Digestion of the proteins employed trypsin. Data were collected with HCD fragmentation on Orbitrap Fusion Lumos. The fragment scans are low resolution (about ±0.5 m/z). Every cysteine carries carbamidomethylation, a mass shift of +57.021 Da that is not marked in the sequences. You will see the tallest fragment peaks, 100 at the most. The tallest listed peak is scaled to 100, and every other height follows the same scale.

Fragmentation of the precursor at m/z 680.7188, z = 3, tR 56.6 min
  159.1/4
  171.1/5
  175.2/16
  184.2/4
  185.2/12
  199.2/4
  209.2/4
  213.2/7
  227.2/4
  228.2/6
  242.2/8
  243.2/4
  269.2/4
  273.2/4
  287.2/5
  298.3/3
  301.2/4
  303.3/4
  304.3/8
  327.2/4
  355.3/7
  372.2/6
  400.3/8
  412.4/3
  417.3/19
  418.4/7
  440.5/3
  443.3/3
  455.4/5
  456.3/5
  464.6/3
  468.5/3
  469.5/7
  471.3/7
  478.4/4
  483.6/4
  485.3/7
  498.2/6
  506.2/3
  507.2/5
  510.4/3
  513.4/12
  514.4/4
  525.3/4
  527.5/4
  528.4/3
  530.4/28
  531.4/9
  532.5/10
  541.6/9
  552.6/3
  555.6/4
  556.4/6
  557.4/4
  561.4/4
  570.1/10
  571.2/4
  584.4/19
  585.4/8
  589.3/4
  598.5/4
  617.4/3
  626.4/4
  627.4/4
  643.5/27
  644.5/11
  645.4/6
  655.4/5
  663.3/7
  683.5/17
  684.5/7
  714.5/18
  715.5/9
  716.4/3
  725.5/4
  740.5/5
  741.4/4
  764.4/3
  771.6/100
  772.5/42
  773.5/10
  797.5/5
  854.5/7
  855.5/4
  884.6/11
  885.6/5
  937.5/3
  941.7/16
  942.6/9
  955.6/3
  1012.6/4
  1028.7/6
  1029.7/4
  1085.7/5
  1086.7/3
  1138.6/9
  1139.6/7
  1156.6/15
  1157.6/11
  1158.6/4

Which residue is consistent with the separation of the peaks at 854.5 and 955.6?
The difference is 101.1, which corresponds to threonine (T), residue mass 101.0.

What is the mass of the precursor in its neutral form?
M = (m/z − 1.00728) × 3 = 2039.135 Da.

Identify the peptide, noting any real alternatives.
1) LVYHAVGGGTGSGLGALLLER (0.99)

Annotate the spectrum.
175.2 = y1+; 185.2 = a2+; 213.2 = b2+; 287.2 = y2-NH3+; 304.3 = y2+; 400.3 = y3-NH3+; 417.3 = y3+; 478.4 = b10++; 513.4 = b4+ or y4-NH3+; 530.4 = y4+; 531.4 = y4+ iso1; 541.6 = b12-H2O++; 570.1 = b13-H2O++; 584.4 = b5+; 585.4 = b5+ iso1; 643.5 = y5+; 644.5 = y5+ iso1; 683.5 = b6+; 684.5 = b6+ iso1; 714.5 = y6+; 715.5 = y6+ iso1; 740.5 = b7+; 771.6 = y7+; 772.5 = y7+ iso1; 797.5 = b8+; 854.5 = b9+; 855.5 = b9+ iso1; 884.6 = y8+; 885.6 = y8+ iso1; 941.7 = y9+; 942.6 = y9+ iso1; 955.6 = b10+; 1012.6 = b11+; 1028.7 = y10+; 1029.7 = y10+ iso1; 1085.7 = y11+; 1086.7 = y11+ iso1; 1138.6 = b13-H2O+; 1139.6 = b13-H2O+ iso1; 1156.6 = b13+; 1157.6 = b13+ iso1

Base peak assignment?
The identity of the m/z 771.6 peak is y7+: the last 7 residues (GALLLER), charge 1+.

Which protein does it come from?
Tubulin alpha chain (TB927.1.2340, Q4GYY5), residues 136 to 156.

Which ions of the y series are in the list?
y1, y2, y3, y4, y5, y6, y7, y8, y9, y10 and y11.